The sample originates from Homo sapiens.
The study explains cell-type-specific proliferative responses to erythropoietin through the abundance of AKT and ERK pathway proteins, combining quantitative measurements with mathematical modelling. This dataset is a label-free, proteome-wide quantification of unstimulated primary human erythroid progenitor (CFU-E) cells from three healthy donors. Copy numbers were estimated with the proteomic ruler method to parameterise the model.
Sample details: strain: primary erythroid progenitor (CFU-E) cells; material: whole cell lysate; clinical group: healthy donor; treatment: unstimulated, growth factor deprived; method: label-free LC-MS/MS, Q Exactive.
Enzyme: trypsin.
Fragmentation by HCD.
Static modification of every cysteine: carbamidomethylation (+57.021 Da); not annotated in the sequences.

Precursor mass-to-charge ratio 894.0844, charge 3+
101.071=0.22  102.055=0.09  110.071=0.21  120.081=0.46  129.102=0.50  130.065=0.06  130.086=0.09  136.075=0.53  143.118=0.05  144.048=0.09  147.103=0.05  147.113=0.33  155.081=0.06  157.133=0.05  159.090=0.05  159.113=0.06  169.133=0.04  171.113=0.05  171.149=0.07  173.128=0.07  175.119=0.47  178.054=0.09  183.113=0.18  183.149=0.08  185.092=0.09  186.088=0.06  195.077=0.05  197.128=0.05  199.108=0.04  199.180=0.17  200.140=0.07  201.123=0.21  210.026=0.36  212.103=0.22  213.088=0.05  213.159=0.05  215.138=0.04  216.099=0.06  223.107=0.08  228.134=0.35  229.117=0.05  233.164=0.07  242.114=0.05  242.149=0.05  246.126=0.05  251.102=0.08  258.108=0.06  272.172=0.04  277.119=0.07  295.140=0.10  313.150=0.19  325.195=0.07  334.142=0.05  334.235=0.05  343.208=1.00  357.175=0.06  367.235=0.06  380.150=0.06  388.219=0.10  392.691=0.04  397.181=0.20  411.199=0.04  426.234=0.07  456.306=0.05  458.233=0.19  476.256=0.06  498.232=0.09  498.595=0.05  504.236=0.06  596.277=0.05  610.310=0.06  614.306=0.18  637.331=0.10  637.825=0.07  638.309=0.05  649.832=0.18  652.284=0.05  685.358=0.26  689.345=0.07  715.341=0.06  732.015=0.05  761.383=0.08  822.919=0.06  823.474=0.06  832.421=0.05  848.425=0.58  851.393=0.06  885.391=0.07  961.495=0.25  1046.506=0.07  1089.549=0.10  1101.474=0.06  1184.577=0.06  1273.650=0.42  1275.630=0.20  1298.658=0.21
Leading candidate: GAVFEGCGMTPNANPSQIYNIDPAR selected as M+1
Confidence: 0.90
Also possible: none
Modifications: only the fixed ones
Molecular formula: C114H175N33O38S2
Bonds covered: 10 of 24
Source protein: Serine--tRNA ligase, mitochondrial (SARS2, Q9NP81)
Protein's organism: Homo sapiens
Stretches of unproven order: G1-V3, F4-E5, G6-N14, P15-S16, N20-I21, P23-A24
Ions assigned: 175.119 y1; 343.208 y3; 458.233 y4; 685.358 y6; 848.425 y7; 961.495 y8; 1089.549 y9; 1273.650 y11; 637.331 y11(2+); 228.134 b3; 504.236 b5; 325.195 y3-H2O; 101.071 a2; 200.140 a3; 143.118 internal-AV-CO; 171.113 internal-AV; 185.092 internal-PS; 186.088 internal-NA; 199.108 internal-TP; 201.123 internal-ID-CO; 212.103 internal-PN; 213.088 internal-DP; 216.099 internal-SQ; 229.117 internal-ID; 242.149 internal-QI; 277.119 internal-FE; 295.140 internal-TPN-H2O; 313.150 internal-TPN; 397.181 internal-PNAN; 426.234 internal-PSQI; 102.055 imm E; 120.081 imm F; 136.075 imm Y